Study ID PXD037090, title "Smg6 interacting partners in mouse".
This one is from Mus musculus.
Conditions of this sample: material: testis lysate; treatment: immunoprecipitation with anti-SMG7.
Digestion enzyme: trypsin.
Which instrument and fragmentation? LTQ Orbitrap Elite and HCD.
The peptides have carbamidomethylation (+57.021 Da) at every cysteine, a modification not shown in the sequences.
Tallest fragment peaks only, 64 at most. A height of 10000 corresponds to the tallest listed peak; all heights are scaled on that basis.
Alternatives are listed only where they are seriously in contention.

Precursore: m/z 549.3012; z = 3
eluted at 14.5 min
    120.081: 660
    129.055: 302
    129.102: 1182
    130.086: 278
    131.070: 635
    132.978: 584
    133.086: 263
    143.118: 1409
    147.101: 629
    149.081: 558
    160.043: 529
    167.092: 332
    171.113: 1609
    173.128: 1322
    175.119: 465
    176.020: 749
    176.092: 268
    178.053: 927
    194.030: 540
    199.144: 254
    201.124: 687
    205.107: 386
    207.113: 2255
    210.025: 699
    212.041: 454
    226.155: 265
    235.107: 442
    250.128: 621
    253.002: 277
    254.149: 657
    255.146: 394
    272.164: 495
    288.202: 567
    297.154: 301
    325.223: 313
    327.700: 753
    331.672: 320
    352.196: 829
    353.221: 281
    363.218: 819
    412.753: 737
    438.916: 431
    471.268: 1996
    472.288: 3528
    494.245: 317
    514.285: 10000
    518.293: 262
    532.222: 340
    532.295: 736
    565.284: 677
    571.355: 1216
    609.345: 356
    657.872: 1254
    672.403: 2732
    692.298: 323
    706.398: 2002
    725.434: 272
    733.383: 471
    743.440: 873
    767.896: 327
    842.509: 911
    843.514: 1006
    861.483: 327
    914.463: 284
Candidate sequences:
- SFPPKEVKSQTELR (secure, 99%)
PTMs: none; Formula: C73H120N20O23; Cleavages seen: 8 of 13; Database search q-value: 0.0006; Protein match: Nonsense-mediated mRNA decay factor SMG7 (Smg7, Q5RJH6); Observed mass: 1644.882 Da; Order not shown by the fragments: S1-F2, K5-V7, S9-Q10, T11-E12
Identified fragments:
    120.081: 660 "imm(F)"
    129.055: 302 "unassigned"
    129.102: 1182 "unassigned"
    130.086: 278 "unassigned"
    131.070: 635 "unassigned"
    132.978: 584 "unassigned"
    133.086: 263 "unassigned"
    143.118: 1409 "unassigned"
    147.101: 629 "unassigned"
    149.081: 558 "unassigned"
    160.043: 529 "unassigned"
    167.092: 332 "unassigned"
    171.113: 1609 "unassigned"
    173.128: 1322 "unassigned"
    175.119: 465 "y1"
    176.020: 749 "unassigned"
    176.092: 268 "unassigned"
    178.053: 927 "unassigned"
    194.030: 540 "unassigned"
    199.144: 254 "unassigned"
    201.124: 687 "unassigned"
    205.107: 386 "unassigned"
    207.113: 2255 "a2"
    210.025: 699 "unassigned"
    212.041: 454 "unassigned"
    226.155: 265 "unassigned"
    235.107: 442 "b2"
    250.128: 621 "unassigned"
    253.002: 277 "unassigned"
    254.149: 657 "unassigned"
    255.146: 394 "unassigned"
    272.164: 495 "unassigned"
    288.202: 567 "y2"
    297.154: 301 "unassigned"
    325.223: 313 "unassigned"
    327.700: 753 "unassigned"
    331.672: 320 "unassigned"
    352.196: 829 "unassigned"
    353.221: 281 "unassigned"
    363.218: 819 "unassigned"
    412.753: 737 "unassigned"
    438.916: 431 "y11(3+)"
    471.268: 1996 "y12(3+)"
    472.288: 3528 "unassigned"
    494.245: 317 "unassigned"
    514.285: 10000 "unassigned"
    518.293: 262 "y4"
    532.222: 340 "unassigned"
    532.295: 736 "unassigned"
    565.284: 677 "unassigned"
    571.355: 1216 "unassigned"
    609.345: 356 "y10(2+)"
    657.872: 1254 "y11(2+)"
    672.403: 2732 "unassigned"
    692.298: 323 "unassigned"
    706.398: 2002 "y12(2+)"
    725.434: 272 "unassigned"
    733.383: 471 "y6"
    743.440: 873 "unassigned"
    767.896: 327 "unassigned"
    842.509: 911 "unassigned"
    843.514: 1006 "unassigned"
    861.483: 327 "y7"
    914.463: 284 "unassigned"